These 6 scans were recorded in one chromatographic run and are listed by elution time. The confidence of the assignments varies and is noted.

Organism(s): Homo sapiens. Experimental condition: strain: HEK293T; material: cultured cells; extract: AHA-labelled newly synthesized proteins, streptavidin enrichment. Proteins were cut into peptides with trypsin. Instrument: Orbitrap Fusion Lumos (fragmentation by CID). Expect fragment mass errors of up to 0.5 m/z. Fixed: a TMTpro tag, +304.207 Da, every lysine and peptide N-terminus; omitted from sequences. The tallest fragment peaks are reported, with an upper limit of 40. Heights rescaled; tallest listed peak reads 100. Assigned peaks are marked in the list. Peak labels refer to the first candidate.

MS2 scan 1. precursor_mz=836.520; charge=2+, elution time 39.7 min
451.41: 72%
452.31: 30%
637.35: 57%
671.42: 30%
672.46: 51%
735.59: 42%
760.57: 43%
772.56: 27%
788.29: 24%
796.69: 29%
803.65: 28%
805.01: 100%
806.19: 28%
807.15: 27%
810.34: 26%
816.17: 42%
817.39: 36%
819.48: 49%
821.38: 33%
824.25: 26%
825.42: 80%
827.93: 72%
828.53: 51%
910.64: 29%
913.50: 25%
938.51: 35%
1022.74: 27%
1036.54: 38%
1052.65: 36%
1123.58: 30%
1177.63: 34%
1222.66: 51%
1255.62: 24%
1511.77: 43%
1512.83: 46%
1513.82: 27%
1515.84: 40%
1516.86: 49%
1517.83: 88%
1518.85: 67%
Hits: no reliable match

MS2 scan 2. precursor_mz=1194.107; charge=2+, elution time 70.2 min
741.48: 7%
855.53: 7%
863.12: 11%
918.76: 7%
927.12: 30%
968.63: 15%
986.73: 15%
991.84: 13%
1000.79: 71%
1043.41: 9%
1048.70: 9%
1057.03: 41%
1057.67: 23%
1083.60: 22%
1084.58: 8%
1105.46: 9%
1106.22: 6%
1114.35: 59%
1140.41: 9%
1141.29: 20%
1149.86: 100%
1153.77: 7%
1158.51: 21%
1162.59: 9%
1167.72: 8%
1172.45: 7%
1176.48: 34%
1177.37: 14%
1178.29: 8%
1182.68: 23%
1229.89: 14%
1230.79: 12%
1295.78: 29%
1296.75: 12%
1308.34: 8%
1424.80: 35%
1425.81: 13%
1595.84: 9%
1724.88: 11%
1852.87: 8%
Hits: not identified

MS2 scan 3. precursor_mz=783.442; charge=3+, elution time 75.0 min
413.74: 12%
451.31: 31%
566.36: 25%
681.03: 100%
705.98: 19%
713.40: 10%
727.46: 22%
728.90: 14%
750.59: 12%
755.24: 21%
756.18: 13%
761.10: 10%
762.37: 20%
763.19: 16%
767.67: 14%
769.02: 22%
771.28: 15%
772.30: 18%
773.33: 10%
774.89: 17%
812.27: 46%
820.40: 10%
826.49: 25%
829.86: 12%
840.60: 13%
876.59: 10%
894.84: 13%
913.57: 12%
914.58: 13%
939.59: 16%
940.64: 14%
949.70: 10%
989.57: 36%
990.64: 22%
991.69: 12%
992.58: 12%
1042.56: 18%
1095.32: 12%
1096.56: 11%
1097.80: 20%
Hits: unassigned

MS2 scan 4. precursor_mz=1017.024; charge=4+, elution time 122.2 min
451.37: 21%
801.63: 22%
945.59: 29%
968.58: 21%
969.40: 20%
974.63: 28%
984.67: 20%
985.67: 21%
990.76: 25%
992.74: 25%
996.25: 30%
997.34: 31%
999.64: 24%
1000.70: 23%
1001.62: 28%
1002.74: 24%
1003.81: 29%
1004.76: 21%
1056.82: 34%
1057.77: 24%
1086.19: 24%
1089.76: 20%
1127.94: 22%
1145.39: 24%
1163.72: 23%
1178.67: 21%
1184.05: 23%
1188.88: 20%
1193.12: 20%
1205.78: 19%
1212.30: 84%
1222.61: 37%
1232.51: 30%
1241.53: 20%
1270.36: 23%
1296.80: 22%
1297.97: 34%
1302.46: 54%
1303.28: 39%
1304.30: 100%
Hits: no reliable match

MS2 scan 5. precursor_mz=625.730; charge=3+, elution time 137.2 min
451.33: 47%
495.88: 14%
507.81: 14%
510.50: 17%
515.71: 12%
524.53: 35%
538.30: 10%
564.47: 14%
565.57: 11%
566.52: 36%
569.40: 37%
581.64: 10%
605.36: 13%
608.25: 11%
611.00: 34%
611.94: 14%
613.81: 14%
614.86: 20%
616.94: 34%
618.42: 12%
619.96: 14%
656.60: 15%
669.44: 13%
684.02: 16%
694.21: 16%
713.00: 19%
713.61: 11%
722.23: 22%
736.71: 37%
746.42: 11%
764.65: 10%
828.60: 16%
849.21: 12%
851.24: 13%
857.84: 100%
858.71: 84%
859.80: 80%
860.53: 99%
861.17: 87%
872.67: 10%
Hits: unidentified

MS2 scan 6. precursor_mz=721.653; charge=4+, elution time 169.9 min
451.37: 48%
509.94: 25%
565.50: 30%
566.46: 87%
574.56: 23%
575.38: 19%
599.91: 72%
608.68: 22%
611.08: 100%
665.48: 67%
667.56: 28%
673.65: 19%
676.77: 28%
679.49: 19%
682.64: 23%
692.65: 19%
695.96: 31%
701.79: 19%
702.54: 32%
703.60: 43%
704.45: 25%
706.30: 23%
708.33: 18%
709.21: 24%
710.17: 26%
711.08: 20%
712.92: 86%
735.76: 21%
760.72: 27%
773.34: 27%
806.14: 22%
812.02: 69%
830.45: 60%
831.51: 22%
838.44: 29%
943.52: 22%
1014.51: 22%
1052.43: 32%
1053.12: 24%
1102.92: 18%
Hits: no reliable match